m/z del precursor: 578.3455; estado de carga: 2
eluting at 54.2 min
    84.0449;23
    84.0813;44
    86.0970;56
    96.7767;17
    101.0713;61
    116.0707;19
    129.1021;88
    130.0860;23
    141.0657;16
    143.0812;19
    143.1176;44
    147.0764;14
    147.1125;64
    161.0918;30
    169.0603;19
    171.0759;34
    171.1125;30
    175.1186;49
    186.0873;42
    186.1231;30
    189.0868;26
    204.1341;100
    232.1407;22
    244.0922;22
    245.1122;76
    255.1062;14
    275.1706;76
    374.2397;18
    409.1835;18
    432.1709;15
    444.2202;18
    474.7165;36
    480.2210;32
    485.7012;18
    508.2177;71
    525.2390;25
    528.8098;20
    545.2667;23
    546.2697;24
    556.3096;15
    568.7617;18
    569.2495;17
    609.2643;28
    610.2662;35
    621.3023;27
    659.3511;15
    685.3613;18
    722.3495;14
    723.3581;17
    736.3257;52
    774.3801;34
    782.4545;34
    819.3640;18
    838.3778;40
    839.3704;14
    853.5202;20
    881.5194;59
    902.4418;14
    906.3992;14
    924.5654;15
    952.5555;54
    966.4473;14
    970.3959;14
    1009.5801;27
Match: VAASRPTVVAGK [99%]
Calculated mass: 1154.6772 Da
Measured neutral mass: 1154.676 Da
Specificity: one end was not made by the enzyme
Residues the ladder does not order: A3-V8
Ion assignments:
    84.0449;23 ?
    84.0813;44 Imm-K-NH3
    86.0970;56 ?
    96.7767;17 ?
    101.0713;61 ?
    116.0707;19 ?
    129.1021;88 y_1-H2O
    130.0860;23 y_1-NH3
    141.0657;16 ?
    143.0812;19 ?
    143.1176;44 a_2
    147.0764;14 ?
    147.1125;64 y_1
    161.0918;30 ?
    169.0603;19 ?
    171.0759;34 ?
    171.1125;30 b_2
    175.1186;49 ?
    186.0873;42 ?
    186.1231;30 y_2-H2O
    189.0868;26 ?
    204.1341;100 y_2
    232.1407;22 ?
    244.0922;22 ?
    245.1122;76 ?
    255.1062;14 ?
    275.1706;76 y_3
    374.2397;18 y_4
    409.1835;18 ?
    432.1709;15 ?
    444.2202;18 ?
    474.7165;36 ?
    480.2210;32 ?
    485.7012;18 ?
    508.2177;71 ?
    525.2390;25 ?
    528.8098;20 y_11^2
    545.2667;23 ?
    546.2697;24 ?
    556.3096;15 ?
    568.7617;18 ?
    569.2495;17 ?
    609.2643;28 ?
    610.2662;35 ?
    621.3023;27 ?
    659.3511;15 ?
    685.3613;18 ?
    722.3495;14 ?
    723.3581;17 ?
    736.3257;52 ?
    774.3801;34 ?
    782.4545;34 b_8
    819.3640;18 ?
    838.3778;40 ?
    839.3704;14 ?
    853.5202;20 a_9
    881.5194;59 b_9
    902.4418;14 ?
    906.3992;14 ?
    924.5654;15 a_10
    952.5555;54 b_10
    966.4473;14 ?
    970.3959;14 ?
    1009.5801;27 b_11

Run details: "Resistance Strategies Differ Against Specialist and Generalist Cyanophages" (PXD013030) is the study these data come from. Conditions of this sample: organism: Synechococcus; treatment: cyanophage infection. The proteins underwent trypsin digestion. MS/MS on Q Exactive, fragmentation by HCD.